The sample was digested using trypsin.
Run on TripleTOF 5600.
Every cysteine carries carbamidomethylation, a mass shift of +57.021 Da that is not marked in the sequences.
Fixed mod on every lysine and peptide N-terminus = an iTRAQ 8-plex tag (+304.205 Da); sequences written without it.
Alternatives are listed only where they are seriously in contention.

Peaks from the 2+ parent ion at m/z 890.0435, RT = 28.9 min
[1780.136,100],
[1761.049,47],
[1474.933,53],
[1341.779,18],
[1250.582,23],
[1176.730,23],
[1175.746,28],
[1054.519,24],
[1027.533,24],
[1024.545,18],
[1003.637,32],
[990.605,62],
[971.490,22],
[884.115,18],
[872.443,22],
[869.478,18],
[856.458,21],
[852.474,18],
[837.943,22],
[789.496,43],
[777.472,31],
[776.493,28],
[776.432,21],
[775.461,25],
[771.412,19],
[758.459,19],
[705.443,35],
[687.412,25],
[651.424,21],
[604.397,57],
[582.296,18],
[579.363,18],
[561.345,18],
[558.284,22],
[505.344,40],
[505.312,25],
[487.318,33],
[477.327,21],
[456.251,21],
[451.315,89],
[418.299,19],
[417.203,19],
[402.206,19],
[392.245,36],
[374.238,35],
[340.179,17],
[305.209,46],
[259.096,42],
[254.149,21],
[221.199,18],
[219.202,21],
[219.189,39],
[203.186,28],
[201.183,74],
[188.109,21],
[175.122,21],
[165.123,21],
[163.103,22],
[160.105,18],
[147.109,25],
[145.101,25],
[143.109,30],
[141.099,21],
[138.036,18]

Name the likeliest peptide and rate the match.
#1 SLVTALTPLQK (99%)

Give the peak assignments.
- 451.315: y1
- 990.605: b7
- 604.397: b3
- 305.209: cleaved tag
- 789.496: y4
- 505.344: b2
- 392.245: b1
- 705.443: b4
- 487.318: b2-H2O
- 1003.637: y6
- 776.493: b5
- 1175.746: y8
- 687.412: b4-H2O
- 1176.730: y8 iso1
- 477.327: a2
- 758.459: b5-H2O
- 579.363: y2